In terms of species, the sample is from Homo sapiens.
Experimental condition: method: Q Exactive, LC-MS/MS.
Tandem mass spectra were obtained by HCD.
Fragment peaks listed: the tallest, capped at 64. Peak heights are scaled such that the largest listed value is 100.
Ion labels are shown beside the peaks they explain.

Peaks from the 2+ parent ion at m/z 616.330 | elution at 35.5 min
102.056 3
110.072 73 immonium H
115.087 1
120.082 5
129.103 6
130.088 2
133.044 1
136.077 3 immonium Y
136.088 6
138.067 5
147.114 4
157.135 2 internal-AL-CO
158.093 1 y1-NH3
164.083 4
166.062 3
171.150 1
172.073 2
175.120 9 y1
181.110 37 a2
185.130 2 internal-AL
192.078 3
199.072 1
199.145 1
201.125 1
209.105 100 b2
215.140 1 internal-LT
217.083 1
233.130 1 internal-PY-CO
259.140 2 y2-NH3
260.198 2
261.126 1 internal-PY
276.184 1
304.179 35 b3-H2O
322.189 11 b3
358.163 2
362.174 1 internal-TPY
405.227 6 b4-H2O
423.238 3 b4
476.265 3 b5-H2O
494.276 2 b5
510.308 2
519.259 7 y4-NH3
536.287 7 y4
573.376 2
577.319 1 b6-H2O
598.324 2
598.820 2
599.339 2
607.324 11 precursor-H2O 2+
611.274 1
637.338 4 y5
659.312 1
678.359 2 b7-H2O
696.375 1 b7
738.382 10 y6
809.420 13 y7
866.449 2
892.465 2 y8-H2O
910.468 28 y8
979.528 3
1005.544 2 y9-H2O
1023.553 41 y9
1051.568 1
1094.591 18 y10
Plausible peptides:
  HALTATTPYTR [firm, 99%]
Theoretical neutral mass: 1230.6357 Da
Bond coverage: 8 of 10
Protein match: D-beta-hydroxybutyrate dehydrogenase, mitochondrial (BDH1, Q02338)
Protein positions: 304-314
Protein's organism: Homo sapiens
Neutral mass: 1230.645 Da